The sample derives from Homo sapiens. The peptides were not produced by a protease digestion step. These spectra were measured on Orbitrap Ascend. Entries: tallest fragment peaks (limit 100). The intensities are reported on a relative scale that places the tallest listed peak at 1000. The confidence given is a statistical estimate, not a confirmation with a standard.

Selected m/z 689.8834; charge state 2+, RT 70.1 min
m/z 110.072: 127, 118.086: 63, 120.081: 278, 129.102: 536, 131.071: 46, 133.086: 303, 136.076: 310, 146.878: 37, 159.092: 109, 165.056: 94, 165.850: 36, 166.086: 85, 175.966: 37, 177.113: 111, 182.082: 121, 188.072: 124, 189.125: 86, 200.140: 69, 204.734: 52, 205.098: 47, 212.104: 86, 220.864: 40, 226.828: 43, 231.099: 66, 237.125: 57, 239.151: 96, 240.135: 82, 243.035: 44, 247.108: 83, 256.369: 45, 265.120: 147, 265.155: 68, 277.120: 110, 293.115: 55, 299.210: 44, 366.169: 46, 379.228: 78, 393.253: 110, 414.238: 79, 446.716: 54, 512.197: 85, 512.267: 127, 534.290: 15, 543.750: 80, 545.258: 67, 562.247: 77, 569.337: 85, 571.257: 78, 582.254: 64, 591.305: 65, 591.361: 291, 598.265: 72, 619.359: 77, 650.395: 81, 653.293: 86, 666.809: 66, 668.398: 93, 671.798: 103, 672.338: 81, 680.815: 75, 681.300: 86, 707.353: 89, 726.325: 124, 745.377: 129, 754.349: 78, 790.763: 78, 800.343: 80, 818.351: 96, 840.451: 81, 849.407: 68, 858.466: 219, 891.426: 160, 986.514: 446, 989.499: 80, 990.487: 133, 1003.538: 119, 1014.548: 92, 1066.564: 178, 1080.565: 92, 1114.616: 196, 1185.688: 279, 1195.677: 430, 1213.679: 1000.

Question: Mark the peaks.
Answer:
| m/z | ion |
|---|---|
| 120.081 | immonium F |
| 166.086 | y1 |
| 200.140 | b2 |
| 265.155 | y2 |
| 299.210 | b3 |
| 393.253 | y3 |
| 414.238 | b4 |
| 745.377 | b7 |
| 840.451 | b8-H2O |
| 858.466 | b8 |
| 986.514 | b9 |
| 1080.565 | y9 |
| 1114.616 | b10 |
| 1185.688 | a11 |
| 1195.677 | b11-H2O |
| 1213.679 | b11 |

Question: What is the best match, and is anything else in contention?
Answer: KAVDTETLQKVF (confidence 99%)